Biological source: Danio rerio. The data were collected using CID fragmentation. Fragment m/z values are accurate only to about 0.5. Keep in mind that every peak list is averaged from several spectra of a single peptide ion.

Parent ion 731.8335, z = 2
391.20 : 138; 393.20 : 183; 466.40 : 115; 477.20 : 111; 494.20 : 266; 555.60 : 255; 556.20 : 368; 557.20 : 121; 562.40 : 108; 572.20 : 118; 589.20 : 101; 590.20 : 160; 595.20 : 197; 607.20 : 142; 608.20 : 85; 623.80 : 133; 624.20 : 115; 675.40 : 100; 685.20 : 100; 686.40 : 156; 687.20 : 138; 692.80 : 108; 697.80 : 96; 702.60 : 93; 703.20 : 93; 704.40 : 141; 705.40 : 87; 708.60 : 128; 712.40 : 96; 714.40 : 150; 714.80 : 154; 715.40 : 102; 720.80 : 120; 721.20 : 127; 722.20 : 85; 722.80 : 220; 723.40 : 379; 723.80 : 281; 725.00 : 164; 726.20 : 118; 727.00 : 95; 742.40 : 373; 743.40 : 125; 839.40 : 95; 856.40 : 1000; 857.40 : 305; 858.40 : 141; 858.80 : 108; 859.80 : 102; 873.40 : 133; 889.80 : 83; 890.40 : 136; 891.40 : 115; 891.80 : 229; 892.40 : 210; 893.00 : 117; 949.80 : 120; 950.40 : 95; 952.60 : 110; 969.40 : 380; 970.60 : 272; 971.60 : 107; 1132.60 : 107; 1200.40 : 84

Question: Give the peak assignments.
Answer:
- y3, 393.20
- y4, 556.20
- y5, 685.20
- y6, 742.40
- y7, 856.40
- y8, 969.40
- y9, 1132.60
- y10^2+, 623.80
- b4, 494.20
- b5, 607.20
- b6, 721.20
- b4-NH3, 477.20
- b5-H2O, 589.20
- b5-NH3, 590.20
- b6-H2O, 703.20
- b8-NH3, 890.40
- b10-NH3, 1200.40
- prec-H2O^2+, 722.80
- y4 isotope, 557.20
- y6 isotope, 743.40
- y7 isotope, 857.40
- y8 isotope, 970.60

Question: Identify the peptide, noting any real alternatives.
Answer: TDNYINGEYFAR
Confidence: high, 99%

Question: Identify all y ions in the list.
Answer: y3, y4, y5, y6, y7, y8, y9 and y10.

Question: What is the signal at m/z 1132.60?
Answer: The signal at m/z 1132.60 corresponds to y9, namely the last 9 residues (YINGEYFAR), charge 1+.

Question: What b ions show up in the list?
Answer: b4, b5 and b6.